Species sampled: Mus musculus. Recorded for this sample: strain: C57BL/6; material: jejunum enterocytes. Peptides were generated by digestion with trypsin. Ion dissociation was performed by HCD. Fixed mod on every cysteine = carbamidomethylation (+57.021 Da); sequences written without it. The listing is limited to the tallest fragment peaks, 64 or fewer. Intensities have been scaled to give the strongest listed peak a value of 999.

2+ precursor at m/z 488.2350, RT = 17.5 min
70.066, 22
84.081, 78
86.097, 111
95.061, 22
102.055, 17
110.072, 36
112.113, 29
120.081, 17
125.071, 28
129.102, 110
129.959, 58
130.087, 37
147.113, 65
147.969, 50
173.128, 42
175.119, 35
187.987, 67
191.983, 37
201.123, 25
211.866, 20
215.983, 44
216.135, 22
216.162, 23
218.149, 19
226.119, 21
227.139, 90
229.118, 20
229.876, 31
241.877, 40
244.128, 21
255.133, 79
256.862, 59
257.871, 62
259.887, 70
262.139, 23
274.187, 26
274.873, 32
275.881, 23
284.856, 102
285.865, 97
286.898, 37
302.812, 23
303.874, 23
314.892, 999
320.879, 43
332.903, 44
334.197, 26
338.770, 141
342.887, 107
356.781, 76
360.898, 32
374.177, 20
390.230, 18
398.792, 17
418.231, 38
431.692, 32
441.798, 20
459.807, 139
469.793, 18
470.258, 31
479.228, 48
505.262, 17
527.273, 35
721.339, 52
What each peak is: 147.113 y1 +K, 262.139 y2 +D, 505.262 y4 +DK, 721.339 y6 +SE, 255.133 b2 +(+26)-LD, 129.102 y1-H2O, 130.087 y1-NH3, 244.128 y2-H2O, 112.113 a1, 227.139 a2, 479.228 precursor-H2O²⁺, 84.081 K-NH3 immonium, 86.097 L/I immonium, 102.055 E immonium
Likeliest peptide: (+26)-LDSEDKDK, probability 70%; another sequence or form, probability 30%